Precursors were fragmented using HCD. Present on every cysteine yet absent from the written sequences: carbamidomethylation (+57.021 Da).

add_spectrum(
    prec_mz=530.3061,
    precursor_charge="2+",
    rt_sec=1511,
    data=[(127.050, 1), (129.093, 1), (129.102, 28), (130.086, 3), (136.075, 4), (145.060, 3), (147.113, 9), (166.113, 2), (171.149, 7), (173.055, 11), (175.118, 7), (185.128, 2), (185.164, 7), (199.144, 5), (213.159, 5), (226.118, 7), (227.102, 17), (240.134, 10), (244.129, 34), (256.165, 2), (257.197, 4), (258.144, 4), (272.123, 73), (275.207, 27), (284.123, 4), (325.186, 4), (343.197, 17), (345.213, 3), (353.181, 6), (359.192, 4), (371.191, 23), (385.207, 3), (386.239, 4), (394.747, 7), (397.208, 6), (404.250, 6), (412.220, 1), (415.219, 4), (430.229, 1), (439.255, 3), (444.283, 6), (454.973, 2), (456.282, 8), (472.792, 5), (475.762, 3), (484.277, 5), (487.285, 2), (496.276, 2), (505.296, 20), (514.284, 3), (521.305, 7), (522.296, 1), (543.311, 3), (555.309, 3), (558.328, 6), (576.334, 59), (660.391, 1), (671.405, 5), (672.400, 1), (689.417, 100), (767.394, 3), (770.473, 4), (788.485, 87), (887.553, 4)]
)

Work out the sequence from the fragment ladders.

For precursor m/z 530.3061 and charge 2+: neutral mass 1058.598 Da.

For the y series, read from the C-terminus and start from water plus a proton (19.018):
y1 147.113: +128.095 = K
y2 275.207: +128.094 = K
y3 404.250: +129.043 = E
y4 505.296: +101.046 = T
y5 576.334: +71.038 = A
y6 689.417: +113.083 = L/I
y7 788.485: +99.068 = V
y8 887.553: +99.068 = V
Going from the last y ion to the whole peptide (MH+): 172.05 = a gap (could be D + G, in either order)

b fragments, read from the N-terminus, starting with one proton (1.007):
b2 173.055: +172.048 = a gap (could be D + G, in either order)
b3 272.123: +99.068 = V
b4 371.191: +99.068 = V
b5 484.277: +113.086 = L/I
b6 555.309: +71.032 = A

Combined: <172.048>VVLATEKK. These steps give only the mass of each gap. I and L are not distinguished.

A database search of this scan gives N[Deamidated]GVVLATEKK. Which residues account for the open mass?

172.048: N[Deamidated]G, 172.048 by calculation
Peptide mass: 1058.597 Da (calculated).

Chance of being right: 99%
Assigned peaks: 147.11 (y1), 275.21 (y2), 404.25 (y3), 505.30 (y4), 576.33 (y5), 689.42 (y6), 345.21 (y6++), 788.49 (y7), 394.75 (y7++), 887.55 (y8), 444.28 (y8++), 472.79 (y9++), 173.06 (b2), 272.12 (b3), 371.19 (b4), 484.28 (b5), 555.31 (b6), 129.10 (y1-H2O), 130.09 (y1-NH3), 257.20 (y2-H2O), 386.24 (y3-H2O), 487.29 (y4-H2O), 558.33 (y5-H2O), 671.41 (y6-H2O), 770.47 (y7-H2O), 353.18 (b4-H2O), 767.39 (b8-H2O), 145.06 (a2), 244.13 (a3), 343.20 (a4), 456.28 (a5), 521.31 (prec-H2O++), 171.15 (int. VV-CO), 185.13 (int. LA), 185.16 (int. VL-CO), 199.14 (int. VV), 213.16 (int. VL), 240.13 (int. EK-H2O), 256.17 (int. GVV), 258.14 (int. EK), 359.19 (int. TEK), 415.22 (int. LATE), 430.23 (int. ATEK)